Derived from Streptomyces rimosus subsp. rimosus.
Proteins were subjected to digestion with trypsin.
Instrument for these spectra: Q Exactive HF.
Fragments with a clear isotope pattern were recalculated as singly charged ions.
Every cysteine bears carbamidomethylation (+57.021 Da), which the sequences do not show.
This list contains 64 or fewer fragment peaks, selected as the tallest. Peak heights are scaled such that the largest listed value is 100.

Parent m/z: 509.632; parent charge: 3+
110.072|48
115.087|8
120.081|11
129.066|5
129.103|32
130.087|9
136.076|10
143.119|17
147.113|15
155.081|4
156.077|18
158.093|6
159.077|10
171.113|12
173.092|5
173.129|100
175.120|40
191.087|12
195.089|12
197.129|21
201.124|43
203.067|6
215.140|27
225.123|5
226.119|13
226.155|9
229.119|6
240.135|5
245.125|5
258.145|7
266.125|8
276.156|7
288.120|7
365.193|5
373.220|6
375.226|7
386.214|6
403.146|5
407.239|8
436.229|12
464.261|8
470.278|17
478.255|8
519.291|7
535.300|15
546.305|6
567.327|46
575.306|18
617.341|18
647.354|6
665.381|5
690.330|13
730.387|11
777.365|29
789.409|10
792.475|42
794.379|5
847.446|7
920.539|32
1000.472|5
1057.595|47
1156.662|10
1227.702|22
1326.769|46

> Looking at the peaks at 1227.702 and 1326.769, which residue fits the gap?
Between the peaks lies a gap of 99.067, matching valine (V), for which the residue mass is 99.068.

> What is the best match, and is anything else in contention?
#1 TVVAVHGAPKPPPTR, probability 99%

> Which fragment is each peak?
| m/z | ion |
|---|---|
| 110.072 | immonium H |
| 129.066 | int GA |
| 143.119 | int VA-CO |
| 158.093 | y1-NH3 |
| 171.113 | int VA |
| 173.129 | a2 |
| 175.120 | y1 |
| 195.089 | int HG |
| 201.124 | b2 |
| 226.119 | int GAP |
| 226.155 | int PK |
| 266.125 | int HGA |
| 365.193 | int AVHG |
| 373.220 | y3 |
| 407.239 | int VAVH |
| 470.278 | y4 |
| 567.327 | y5 |
| 792.475 | y7 |
| 920.539 | y9 |
| 1156.662 | y11 |
| 1227.702 | y12 |
| 1326.769 | y13 |

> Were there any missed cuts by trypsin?
Missed sites: 0.

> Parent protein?
6-phosphogluconolactonase (pgl2, A0ABY3Z8P6), residues 174 to 188.

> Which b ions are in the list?
b2.